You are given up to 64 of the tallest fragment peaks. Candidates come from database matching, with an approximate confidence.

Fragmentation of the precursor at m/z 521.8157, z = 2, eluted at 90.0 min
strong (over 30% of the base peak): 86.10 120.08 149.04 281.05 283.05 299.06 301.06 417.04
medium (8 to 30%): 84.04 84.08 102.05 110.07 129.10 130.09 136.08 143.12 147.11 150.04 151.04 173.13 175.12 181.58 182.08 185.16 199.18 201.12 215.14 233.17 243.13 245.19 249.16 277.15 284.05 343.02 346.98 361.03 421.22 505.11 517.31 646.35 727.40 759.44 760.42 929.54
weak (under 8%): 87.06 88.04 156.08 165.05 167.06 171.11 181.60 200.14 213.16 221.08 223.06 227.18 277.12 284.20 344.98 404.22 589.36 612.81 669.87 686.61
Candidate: LGLLELSAAR
How sure: 0.95
Calculated mass: 1041.6182 Da; Explained intensity: 21%; Cleavages seen: 7 of 9; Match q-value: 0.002; Protein: ATP-dependent 6-phosphofructokinase, platelet type (PFKP, Q01813); Residues: 513-522; Order taken from the database: S7-A9
Interpreted peaks: 84.04: imm. E-H2O, 86.10: imm. L/I, 102.05: imm. E, 143.12: a2, 171.11: b2, 175.12: y1, 284.20: b3, 404.22: y4, 517.31: y5, 646.35: y6, 759.44: y7, 929.54: y9

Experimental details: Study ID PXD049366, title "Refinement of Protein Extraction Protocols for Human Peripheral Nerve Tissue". The sample analysed here came from Homo sapiens. The sample: material: sural nerve tissue, fresh frozen; extract: RIPA buffer then 8 M urea, Bullet Blender; dose: 10000 µg tissue. Proteins were digested with trypsin. These are HCD spectra acquired on Orbitrap Eclipse.